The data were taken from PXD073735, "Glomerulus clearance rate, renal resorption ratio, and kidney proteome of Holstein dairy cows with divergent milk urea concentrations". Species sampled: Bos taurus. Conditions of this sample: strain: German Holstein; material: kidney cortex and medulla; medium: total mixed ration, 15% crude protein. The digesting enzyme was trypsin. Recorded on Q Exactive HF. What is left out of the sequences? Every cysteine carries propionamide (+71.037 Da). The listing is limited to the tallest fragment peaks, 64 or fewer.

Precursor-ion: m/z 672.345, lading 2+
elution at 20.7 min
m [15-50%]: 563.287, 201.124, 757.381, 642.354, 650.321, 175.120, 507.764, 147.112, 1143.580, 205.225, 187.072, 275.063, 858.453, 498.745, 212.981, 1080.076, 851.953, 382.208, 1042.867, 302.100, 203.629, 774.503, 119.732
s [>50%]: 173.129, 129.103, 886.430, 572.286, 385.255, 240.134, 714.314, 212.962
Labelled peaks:
- 173.129: a2
- 175.120: y1
- 201.124: b2
- 385.255: y3
- 507.764: y8²⁺
- 563.287: y9-H2O²⁺
- 572.286: y9²⁺
- 642.354: y5
- 757.381: y6
- 886.430: y7
- 1143.580: y9
Hits:
  SLEKEDQEPLR (very high, 99%)
PTMs: none
Theoretical neutral mass: 1342.6729 Da
Backbone bonds with an ion: 7 of 10
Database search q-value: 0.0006
Source protein: Nestin (NES, A0AAA9SDR8)
Protein positions: 778-788
Species: Bos taurus
Measured neutral mass: 1342.675 Da
Order not fixed by the main ion series: S1-L2, Q7-E8, P9-L10